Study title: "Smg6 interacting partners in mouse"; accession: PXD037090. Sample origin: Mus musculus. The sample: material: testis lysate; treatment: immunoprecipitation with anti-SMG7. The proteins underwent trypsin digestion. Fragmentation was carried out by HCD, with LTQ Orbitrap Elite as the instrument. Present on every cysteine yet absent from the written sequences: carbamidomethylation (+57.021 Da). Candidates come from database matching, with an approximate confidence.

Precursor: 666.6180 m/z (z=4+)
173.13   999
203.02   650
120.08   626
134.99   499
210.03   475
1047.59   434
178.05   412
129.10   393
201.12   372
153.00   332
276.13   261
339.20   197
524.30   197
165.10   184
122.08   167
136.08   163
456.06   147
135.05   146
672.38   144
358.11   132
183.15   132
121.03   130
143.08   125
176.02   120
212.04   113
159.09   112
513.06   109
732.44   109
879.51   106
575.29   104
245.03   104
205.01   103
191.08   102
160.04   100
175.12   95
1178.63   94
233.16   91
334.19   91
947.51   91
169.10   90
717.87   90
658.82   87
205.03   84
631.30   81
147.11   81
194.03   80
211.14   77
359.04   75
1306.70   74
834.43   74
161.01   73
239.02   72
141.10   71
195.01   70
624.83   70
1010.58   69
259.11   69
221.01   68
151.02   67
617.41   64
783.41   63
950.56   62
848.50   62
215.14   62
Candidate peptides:
- TVFQPVHPIQPIQMPAFTTVQRK (good)
Modified residues: none
Formula: C123H195N33O31S
Calculated monoisotopic mass: 2662.4417 Da
Error: +0.4 ppm
Matched intensity: 37%
Cleavages seen: 9 of 22
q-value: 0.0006
Protein: CCR4-NOT transcription complex subunit 10 (Cnot10, Q8BH15)
Protein positions: 722-744
Interpreted peaks:
mz,ion
147.11,y1
732.44,y6
879.51,y7
950.56,y8
1047.59,y9
524.30,y9^2
1178.63,y10
1306.70,y11
201.12,b2
672.38,b6
129.10,y1-18
173.13,a2
334.19,PVH internal
339.20,PIQ internal
120.08,Imm-F